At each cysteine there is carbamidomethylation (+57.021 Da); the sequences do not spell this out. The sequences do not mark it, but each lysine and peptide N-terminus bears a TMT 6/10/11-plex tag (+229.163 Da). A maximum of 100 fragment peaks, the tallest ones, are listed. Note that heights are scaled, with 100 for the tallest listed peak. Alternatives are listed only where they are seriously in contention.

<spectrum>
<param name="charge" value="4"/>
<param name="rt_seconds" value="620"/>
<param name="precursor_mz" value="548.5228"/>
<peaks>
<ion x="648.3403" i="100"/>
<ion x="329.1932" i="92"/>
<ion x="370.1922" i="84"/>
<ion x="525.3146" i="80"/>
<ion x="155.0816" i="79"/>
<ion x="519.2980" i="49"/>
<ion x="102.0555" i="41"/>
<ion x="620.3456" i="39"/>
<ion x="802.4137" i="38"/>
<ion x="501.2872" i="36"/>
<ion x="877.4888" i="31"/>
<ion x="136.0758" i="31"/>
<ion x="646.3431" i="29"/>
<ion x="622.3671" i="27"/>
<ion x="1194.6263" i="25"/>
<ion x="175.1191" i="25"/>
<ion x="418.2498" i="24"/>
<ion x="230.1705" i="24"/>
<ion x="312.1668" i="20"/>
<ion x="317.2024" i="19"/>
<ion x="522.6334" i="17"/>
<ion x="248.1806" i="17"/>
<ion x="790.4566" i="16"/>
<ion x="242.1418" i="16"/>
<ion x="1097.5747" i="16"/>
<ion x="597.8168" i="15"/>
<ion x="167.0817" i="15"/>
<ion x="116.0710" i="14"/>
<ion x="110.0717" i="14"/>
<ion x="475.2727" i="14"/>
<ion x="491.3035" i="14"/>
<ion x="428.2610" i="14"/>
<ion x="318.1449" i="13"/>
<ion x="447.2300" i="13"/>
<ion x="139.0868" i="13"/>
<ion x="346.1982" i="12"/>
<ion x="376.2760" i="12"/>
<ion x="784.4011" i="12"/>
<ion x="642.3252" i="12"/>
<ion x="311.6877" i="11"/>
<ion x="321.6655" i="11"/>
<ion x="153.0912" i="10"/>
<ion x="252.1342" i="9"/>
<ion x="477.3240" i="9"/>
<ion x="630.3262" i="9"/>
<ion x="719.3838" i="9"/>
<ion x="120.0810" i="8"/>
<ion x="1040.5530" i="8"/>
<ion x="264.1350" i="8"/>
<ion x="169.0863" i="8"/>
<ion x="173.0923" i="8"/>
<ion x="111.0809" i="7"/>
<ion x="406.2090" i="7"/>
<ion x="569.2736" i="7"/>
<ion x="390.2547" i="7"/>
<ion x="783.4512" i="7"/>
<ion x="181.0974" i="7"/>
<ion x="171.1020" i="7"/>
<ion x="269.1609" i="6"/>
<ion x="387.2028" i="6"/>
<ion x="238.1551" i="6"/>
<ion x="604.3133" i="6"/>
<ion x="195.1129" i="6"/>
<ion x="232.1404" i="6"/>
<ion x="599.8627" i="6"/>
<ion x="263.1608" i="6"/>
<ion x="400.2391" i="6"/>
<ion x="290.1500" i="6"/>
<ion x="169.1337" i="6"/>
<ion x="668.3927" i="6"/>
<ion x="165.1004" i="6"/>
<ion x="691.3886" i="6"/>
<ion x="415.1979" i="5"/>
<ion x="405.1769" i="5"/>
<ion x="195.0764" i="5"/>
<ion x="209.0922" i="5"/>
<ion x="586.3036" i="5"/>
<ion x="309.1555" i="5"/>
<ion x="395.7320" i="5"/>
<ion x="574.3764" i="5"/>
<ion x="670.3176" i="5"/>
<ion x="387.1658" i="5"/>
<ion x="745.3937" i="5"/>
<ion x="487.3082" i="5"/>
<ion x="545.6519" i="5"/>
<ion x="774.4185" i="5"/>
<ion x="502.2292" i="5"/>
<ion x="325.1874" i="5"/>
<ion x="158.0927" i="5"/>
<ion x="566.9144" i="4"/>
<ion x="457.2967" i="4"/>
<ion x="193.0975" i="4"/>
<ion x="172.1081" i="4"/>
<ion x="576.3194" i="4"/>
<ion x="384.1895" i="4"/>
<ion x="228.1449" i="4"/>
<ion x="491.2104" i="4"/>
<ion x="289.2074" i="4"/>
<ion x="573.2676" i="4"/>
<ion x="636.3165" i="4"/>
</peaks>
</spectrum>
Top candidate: STTEPGPPGYSVS(ph)PPVPGR [99%]
PTMs: phosphorylation on S13
Molecular formula: C91[13C]4H149N23[15N]O33P
Theoretical neutral mass: 2190.0561 Da
Explained intensity: 69%
From protein: Hepatic and glial cell adhesion molecule (Hepacam, Q640R3)
Residues: 333-351
Protein's organism: Mus musculus
Measured neutral mass: 2190.062 Da
Stretches of unproven order: P7-S13
Annotation:
b4 648.3403
y3 329.1932
y5 525.3146
int. PG 155.0816
b3 519.2980
immonium E 102.0555
a4 620.3456
b6 802.4137
b3-H2O 501.2872
y9-H3PO4 877.4888
immonium Y 136.0758
y13-H3PO4²⁺ 646.3431
y6 622.3671
y12-H3PO4 1194.6263
y1 175.1191
b2 418.2498
tag ion 230.1705
y3-NH3 312.1668
b1 317.2024
y8-H3PO4 790.4566
y11-H3PO4 1097.5747
y12-H3PO4²⁺ 597.8168
a3 491.3035
y4 428.2610
int. PGY 318.1449
y7-H3PO4²⁺ 346.1982
b6-H2O 784.4011
y6²⁺ 311.6877
int. PGP 252.1342
b4-H2O 630.3262
y10-H3PO4 1040.5530
int. PGPPG 406.2090
int. PGPPGY 569.2736
a2 390.2547
int. PP 195.1129
y2 232.1404
y5²⁺ 263.1608
b2-H2O 400.2391
y3²⁺ 165.1004
y7-H3PO4 691.3886
int. PPGY 415.1979
int. PGYS 405.1769
int. GPPG 309.1555
y8-H3PO4²⁺ 395.7320
b5 745.3937
a6 774.4185
int. PPGYS 502.2292
y1-NH3 158.0927
a1 289.2074

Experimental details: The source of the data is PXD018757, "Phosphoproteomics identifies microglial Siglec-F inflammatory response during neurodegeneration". Species sampled: Mus musculus. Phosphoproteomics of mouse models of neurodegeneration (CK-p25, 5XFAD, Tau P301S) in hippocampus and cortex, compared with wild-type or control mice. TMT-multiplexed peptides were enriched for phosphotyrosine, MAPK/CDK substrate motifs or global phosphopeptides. Sample conditions: method: TMT labelled, phosphopeptide enrichment, LC-MS/MS. For digestion, trypsin was used. Acquired with HCD fragmentation.